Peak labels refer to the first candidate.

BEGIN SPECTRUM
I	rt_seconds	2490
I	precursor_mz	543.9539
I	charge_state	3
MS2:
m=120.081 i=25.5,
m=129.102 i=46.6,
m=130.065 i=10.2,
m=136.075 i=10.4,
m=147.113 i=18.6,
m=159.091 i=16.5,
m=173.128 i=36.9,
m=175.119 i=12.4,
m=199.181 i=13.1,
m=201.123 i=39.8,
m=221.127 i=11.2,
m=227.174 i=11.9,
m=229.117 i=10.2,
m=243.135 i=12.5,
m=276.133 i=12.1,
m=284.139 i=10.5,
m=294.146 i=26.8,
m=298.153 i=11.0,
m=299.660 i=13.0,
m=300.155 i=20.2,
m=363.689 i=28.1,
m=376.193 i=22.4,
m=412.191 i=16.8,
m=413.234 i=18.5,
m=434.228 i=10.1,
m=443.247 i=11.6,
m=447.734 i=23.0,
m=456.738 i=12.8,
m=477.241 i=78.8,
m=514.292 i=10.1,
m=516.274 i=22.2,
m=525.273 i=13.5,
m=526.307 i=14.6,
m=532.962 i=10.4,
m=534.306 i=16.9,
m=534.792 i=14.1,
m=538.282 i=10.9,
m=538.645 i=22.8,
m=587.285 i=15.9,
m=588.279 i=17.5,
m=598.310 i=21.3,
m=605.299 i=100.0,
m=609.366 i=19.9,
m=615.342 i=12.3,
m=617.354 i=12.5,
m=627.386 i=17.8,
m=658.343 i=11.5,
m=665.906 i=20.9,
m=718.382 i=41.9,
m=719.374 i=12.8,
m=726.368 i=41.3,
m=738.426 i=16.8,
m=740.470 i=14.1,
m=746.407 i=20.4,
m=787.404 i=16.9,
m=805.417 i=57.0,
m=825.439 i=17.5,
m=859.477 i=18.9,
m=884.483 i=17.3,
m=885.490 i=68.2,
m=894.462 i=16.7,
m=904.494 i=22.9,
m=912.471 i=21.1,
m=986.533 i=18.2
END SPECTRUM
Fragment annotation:
mz,ion
159.09,imm. W
173.13,internal SL-CO
175.12,y1
201.12,internal SL
284.14,internal WP
294.15,y5-H2O++
298.15,b2-NH3
299.66,b4++
363.69,b5++
376.19,y3
447.73,b7-H2O++
456.74,b7++
477.24,y4
538.28,precursor-NH3+++
587.29,y5-H2O
588.28,y5-NH3
598.31,b4
605.30,y5
658.34,y11++
718.38,y6
726.37,b5
787.40,y7-H2O
805.42,y7
825.44,b6
884.48,a7
894.46,b7-H2O
912.47,b7
Sequence: KWPWQVSLQTSNR
Chance of being right: 0.99
PTMs: none
Calculated mass: 1628.8423 Da
Error: -1.5 ppm
Bonds covered: 9 of 12
Neutral mass: 1628.840 Da

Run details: Peptides were fragmented with HCD. Source: synthetic peptides.